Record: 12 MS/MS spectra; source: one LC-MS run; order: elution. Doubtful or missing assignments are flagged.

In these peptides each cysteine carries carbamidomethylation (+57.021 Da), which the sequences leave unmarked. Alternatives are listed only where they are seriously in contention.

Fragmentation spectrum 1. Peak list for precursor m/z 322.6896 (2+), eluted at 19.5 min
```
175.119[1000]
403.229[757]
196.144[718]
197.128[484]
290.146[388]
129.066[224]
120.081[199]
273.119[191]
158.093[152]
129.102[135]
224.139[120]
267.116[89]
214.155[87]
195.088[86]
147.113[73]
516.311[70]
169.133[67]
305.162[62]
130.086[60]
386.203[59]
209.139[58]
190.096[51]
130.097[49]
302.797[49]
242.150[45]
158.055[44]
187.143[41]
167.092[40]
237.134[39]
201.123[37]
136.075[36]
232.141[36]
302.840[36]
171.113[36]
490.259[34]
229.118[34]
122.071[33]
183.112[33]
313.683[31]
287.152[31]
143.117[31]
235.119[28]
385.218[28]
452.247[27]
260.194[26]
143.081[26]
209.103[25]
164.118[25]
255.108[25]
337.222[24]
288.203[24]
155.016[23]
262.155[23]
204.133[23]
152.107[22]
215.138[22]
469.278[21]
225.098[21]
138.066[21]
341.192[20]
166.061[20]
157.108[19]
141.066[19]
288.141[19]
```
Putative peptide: none found

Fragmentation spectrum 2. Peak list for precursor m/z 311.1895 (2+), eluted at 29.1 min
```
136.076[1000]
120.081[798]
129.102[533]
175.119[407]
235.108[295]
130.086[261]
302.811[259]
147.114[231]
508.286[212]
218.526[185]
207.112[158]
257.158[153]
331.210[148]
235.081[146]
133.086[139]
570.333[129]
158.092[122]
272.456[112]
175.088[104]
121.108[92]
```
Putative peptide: unidentified

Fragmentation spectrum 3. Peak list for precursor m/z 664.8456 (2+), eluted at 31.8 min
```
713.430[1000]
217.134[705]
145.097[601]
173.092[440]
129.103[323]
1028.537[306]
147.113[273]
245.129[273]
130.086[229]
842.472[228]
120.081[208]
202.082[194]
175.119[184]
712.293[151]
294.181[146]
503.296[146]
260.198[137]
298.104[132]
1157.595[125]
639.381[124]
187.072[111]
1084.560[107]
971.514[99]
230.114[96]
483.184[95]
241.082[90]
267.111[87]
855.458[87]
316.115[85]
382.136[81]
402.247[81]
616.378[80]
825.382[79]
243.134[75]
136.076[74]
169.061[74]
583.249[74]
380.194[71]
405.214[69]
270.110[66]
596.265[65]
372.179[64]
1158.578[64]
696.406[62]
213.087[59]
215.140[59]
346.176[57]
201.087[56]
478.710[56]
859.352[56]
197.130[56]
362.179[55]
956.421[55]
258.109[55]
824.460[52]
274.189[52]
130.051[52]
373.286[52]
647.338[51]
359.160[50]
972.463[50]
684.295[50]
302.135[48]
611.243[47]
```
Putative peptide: unidentified
Seems to contain ions of: TAEGEEPLTQVR, 2+, precursor 665.34. Ions: b2 173.092, y1 175.119, y2 274.189, b3 302.135, y3 402.247, y4 503.296, y5 616.378, y6 713.430, y7 842.472, y8 971.514, y9 1028.537

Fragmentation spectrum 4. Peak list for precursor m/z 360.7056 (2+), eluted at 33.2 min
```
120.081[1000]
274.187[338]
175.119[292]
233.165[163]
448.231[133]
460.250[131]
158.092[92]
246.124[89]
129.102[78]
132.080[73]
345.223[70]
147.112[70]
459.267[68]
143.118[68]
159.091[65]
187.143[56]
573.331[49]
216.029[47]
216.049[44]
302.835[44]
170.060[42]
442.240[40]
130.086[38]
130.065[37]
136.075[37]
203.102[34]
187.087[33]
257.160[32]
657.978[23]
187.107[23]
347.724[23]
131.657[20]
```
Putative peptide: no reliable match

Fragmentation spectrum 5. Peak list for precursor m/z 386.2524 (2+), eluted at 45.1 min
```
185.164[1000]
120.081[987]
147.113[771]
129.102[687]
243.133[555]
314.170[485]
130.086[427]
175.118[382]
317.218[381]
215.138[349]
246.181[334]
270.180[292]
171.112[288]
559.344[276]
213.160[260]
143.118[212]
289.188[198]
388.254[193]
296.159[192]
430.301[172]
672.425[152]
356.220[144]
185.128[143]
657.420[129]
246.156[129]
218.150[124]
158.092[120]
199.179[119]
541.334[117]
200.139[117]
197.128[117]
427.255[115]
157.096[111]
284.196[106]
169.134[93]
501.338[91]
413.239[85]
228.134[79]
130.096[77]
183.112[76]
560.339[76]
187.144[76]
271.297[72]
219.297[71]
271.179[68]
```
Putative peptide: VIEIAVK (very likely, 95%)
Labelled peaks:
```
185.164[1000] (a2)
120.081[987] (none)
147.113[771] (y1)
129.102[687] (y1-H2O)
243.133[555] (none)
314.170[485] (int EIA)
130.086[427] (y1-NH3)
175.118[382] (none)
317.218[381] (y3)
215.138[349] (none)
246.181[334] (y2)
270.180[292] (none)
171.112[288] (none)
559.344[276] (y5)
213.160[260] (b2)
143.118[212] (none)
289.188[198] (none)
388.254[193] (none)
296.159[192] (int EIA-H2O)
430.301[172] (y4)
672.425[152] (y6)
356.220[144] (int IEI)
185.128[143] (none)
657.420[129] (none)
246.156[129] (none)
218.150[124] (none)
158.092[120] (none)
199.179[119] (none)
541.334[117] (y5-H2O)
200.139[117] (none)
197.128[117] (none)
427.255[115] (int IEIA)
157.096[111] (none)
284.196[106] (int IAV)
169.134[93] (none)
501.338[91] (none)
413.239[85] (int EIAV)
228.134[79] (none)
130.096[77] (none)
183.112[76] (none)
560.339[76] (none)
187.144[76] (none)
271.297[72] (none)
219.297[71] (none)
271.179[68] (none)
```

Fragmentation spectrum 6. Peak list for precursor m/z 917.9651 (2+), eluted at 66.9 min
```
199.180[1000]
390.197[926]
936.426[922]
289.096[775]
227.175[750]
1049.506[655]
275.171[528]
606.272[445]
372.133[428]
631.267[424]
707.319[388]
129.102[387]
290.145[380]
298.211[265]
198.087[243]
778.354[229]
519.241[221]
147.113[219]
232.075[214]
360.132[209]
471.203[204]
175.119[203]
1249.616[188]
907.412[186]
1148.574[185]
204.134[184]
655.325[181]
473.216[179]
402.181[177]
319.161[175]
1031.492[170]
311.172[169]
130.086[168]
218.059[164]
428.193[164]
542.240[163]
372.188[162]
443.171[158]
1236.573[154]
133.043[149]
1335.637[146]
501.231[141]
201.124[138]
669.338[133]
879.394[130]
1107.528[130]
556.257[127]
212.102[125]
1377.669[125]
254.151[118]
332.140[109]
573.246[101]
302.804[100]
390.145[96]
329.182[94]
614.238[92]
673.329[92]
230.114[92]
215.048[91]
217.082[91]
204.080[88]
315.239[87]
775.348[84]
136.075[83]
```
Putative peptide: none found

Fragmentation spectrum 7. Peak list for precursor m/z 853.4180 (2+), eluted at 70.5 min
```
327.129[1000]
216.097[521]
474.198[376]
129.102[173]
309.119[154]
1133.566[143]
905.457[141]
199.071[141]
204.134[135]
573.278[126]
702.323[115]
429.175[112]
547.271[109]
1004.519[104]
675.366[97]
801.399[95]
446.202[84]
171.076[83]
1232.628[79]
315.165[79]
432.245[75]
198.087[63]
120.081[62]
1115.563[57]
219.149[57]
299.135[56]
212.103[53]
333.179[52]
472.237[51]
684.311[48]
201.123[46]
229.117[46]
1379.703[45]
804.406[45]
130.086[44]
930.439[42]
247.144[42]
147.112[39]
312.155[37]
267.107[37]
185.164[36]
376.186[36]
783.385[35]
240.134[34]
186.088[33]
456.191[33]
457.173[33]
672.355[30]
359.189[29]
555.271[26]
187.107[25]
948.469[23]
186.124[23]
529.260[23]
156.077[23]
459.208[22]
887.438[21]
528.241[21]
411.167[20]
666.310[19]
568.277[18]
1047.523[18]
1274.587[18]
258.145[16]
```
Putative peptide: unidentified

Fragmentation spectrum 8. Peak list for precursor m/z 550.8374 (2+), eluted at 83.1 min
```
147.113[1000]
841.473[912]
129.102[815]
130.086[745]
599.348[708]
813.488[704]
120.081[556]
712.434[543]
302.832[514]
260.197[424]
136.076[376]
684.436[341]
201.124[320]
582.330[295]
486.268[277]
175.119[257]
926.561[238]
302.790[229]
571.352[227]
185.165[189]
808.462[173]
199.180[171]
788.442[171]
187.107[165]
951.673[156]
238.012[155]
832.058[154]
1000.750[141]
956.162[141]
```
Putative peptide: no confident match

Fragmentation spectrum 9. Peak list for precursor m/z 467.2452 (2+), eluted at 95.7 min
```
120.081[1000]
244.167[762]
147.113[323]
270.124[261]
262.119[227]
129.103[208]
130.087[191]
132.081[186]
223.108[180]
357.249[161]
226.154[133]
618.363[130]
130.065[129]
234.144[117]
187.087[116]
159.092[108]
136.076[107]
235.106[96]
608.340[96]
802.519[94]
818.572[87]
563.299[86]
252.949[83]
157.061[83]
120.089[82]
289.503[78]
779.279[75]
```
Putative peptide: EWFNLPK (very likely, 85%)
Labelled peaks:
```
120.081[1000] (immonium F)
244.167[762] (y2)
147.113[323] (y1)
270.124[261] (none)
262.119[227] (int FN)
129.103[208] (y1-H2O)
130.087[191] (y1-NH3)
132.081[186] (none)
223.108[180] (none)
357.249[161] (y3)
226.154[133] (y2-H2O)
618.363[130] (y5)
130.065[129] (none)
234.144[117] (none)
187.087[116] (none)
159.092[108] (immonium W)
136.076[107] (none)
235.106[96] (none)
608.340[96] (none)
802.519[94] (none)
818.572[87] (none)
563.299[86] (none)
252.949[83] (none)
157.061[83] (none)
120.089[82] (none)
289.503[78] (none)
779.279[75] (none)
```

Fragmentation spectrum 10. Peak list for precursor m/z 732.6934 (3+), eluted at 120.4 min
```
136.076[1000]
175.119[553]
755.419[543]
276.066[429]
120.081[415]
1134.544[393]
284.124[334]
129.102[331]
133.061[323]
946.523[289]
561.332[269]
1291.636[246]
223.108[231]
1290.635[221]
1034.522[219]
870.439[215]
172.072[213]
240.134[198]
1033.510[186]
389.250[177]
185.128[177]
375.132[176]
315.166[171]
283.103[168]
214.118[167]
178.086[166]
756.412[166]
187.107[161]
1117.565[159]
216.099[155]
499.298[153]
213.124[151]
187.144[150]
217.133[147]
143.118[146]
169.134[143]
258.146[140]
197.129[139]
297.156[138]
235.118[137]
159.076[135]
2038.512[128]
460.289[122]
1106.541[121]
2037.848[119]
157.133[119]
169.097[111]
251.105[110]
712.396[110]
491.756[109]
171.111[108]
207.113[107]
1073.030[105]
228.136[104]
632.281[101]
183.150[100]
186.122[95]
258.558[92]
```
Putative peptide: no reliable match

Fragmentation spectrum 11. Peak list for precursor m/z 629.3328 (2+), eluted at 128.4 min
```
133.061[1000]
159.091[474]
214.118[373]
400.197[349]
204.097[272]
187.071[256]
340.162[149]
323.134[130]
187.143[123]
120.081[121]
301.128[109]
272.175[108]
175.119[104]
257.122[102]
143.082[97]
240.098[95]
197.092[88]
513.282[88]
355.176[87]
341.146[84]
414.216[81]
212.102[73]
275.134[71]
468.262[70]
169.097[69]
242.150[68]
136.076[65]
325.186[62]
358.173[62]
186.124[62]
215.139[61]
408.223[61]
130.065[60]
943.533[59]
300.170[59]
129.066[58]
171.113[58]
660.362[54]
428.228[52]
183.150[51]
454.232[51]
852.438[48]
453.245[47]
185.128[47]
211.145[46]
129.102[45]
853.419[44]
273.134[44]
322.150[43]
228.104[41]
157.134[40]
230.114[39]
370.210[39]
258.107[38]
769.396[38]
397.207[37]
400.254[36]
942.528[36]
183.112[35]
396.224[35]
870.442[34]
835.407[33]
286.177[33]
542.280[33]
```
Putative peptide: no peptide assigned

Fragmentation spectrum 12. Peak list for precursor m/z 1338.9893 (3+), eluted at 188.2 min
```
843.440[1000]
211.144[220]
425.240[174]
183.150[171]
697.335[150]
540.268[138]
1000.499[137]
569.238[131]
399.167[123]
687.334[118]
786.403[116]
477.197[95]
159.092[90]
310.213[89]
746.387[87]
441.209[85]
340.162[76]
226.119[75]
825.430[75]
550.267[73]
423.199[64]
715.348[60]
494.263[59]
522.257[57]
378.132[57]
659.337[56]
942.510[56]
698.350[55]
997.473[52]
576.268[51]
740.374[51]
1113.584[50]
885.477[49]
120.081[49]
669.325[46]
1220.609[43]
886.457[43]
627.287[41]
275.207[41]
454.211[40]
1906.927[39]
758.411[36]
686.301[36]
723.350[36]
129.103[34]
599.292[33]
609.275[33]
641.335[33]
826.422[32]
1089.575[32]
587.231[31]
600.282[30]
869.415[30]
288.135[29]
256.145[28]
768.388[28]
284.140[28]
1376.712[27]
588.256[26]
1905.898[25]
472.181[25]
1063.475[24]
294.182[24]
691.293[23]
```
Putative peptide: unassigned

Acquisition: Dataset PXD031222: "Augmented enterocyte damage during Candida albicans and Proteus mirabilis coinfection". Organisms in this study: Candida albicans and Proteus mirabilis HI4320. Experimental condition: strain: HI4320; medium: KBM cell culture medium; treatment: none (unconditioned medium); time: 5 h. Proteins were proteolysed with trypsin. Acquired on Q Exactive HF.